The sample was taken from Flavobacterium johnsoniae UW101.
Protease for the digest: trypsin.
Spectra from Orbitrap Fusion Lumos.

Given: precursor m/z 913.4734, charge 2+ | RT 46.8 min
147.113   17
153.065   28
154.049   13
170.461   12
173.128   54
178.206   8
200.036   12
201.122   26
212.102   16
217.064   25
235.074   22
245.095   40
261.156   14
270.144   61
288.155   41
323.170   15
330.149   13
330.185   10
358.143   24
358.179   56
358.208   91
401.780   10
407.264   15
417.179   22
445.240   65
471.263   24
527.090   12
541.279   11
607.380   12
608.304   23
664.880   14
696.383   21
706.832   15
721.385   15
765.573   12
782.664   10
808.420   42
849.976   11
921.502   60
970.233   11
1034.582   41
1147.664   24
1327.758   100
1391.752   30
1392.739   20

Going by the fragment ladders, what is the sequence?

With m/z 913.4734 and charge 2+, the precursor has a neutral mass of 1824.932 Da.

y series, C-terminal end first, starting from the mass of water plus a proton (19.018):
y1 147.113: +128.095 = K
y2 261.156: +114.043 = N
y3 358.208: +97.052 = P
y4 445.240: +87.032 = S
y5 608.304: +163.064 = Y
y6 721.385: +113.081 = L/I
y7 808.420: +87.035 = S
y8 921.502: +113.082 = L/I
y9 1034.582: +113.080 = L/I
y10 1147.664: +113.082 = L/I
y12 1391.752: +244.088 = a gap (could be D + E, or M(+15.99) + P, in either order)
The last y ion falls 434.19 short of MH+, which corresponds to a gap (residues unknown)

b series, read from the N-terminus, beginning at a proton (1.007):
b2 201.122: +200.115 = a gap (could be L/I + S, or T + V, in either order)
b3 288.155: +87.033 = S

Between the cleavages of b 288.155 and y 1391.752, by the precursor mass: 147.04 = M(+15.99)

That gives [200.115]SM[+15.9949][244.088]LLLSLYSPNK; these steps do not settle the rest. L = Leu or Ile.

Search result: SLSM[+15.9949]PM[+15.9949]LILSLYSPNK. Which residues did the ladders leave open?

200.115: SL, 200.116 by calculation
244.088: PM[+15.9949], 244.088 by calculation
Whole peptide: calculated 1824.937 Da, measured 1824.932.

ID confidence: 0.99
Annotated peaks: 1327.758 = y12-CH4SO, 358.208 = y3, 445.240 = y4, 270.144 = b3-H2O, 921.502 = y8, 358.179 = int PM[+15.9949]L, 173.128 = a2, 808.420 = y7, 288.155 = b3, 1034.582 = y9, 245.095 = int M[+15.9949]P, 1391.752 = y12, 201.122 = b2, 217.064 = int SM[+15.9949]-H2O, 471.263 = int PM[+15.9949]LI, 1147.664 = y10, 608.304 = y5, 235.074 = int SM[+15.9949], 417.179 = b4-H2O, 696.383 = y12^2, 147.113 = y1, 212.102 = int PN, 721.385 = y6, 261.156 = y2